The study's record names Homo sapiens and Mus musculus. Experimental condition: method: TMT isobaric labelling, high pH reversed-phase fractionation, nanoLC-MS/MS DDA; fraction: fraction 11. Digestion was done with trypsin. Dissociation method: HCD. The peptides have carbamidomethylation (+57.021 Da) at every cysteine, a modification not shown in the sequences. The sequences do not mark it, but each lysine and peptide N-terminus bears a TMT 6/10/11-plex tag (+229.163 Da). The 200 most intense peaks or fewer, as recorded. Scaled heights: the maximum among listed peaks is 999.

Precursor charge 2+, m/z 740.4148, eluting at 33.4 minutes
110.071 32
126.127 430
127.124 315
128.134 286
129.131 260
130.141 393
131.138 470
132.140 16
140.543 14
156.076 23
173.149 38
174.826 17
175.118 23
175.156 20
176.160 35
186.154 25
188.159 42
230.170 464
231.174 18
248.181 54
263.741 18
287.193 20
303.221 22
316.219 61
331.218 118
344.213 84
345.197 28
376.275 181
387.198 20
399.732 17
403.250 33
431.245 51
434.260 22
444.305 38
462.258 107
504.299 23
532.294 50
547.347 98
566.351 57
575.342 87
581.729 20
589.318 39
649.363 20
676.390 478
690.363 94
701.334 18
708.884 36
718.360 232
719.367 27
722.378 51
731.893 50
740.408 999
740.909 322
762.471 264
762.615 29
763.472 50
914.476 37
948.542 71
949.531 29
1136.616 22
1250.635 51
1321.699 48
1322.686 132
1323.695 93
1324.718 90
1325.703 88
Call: NSTGEPVW[Trp->Kynurenin]K
Match probability: 90%
Monoisotopic mass: 1478.8135 Da
Neutral mass: 1478.815 Da
Residues whose order the peaks leave open: P6-V7
Peak identities: 126.127 -> reporter ion | 127.124 -> reporter ion | 128.134 -> reporter ion | 129.131 -> reporter ion | 130.141 -> reporter ion | 131.138 -> reporter ion | 132.140 -> reporter ion+i | 230.170 -> cleaved tag | 231.174 -> cleaved tag+i | 316.219 -> a1 | 344.213 -> b1 | 376.275 -> y1 | 403.250 -> a2 | 431.245 -> b2 | 504.299 -> a3 | 532.294 -> b3 | 566.351 -> y2 | 589.318 -> b4 | 690.363 -> a5 | 701.334 -> b5-NH3 | 718.360 -> b5 | 719.367 -> b5+i | 731.893 -> prec-NH3^2 | 762.471 -> y4 | 763.472 -> y4+i | 914.476 -> b7 | 948.542 -> y6 | 1136.616 -> y8